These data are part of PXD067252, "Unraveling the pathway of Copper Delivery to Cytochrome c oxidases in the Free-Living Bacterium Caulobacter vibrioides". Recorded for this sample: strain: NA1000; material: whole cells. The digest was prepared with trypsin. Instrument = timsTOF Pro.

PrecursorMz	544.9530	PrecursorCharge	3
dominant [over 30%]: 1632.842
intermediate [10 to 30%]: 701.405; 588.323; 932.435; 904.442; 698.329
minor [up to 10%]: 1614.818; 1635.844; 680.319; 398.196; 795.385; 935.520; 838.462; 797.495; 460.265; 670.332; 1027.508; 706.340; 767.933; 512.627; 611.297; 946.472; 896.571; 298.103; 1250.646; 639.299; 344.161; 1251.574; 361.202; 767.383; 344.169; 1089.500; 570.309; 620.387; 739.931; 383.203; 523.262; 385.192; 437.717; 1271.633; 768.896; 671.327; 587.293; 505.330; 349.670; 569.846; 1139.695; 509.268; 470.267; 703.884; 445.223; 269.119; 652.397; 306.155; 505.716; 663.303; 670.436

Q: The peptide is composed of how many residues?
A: Residues: 13.

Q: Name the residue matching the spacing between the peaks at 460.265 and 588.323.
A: The two peaks differ by 128.058; this matches glutamine (Q), residue mass 128.059.

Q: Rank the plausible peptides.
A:
1. PERPMSPHLQVWR (99%)

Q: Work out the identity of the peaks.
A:
m/z 1632.842: precursor
m/z 701.405: y5
m/z 588.323: y4
m/z 932.435: b8
m/z 904.442: a8
m/z 698.329: b6
m/z 680.319: b6-H2O
m/z 398.196: b7^2
m/z 795.385: b7
m/z 935.520: y7
m/z 838.462: y6
m/z 460.265: y3
m/z 670.332: a6
m/z 1027.508: b9-H2O
m/z 611.297: b5
m/z 1250.646: y10
m/z 361.202: y2
m/z 767.383: a7
m/z 344.169: y2-NH3
m/z 383.203: b3
m/z 523.262: b9^2
m/z 587.293: b10^2
m/z 349.670: b6^2
m/z 703.884: y11^2
m/z 306.155: b5^2

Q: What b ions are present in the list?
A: b3, b5, b6, b7, b8, b9 and b10.

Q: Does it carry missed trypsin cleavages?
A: The peptide contains none.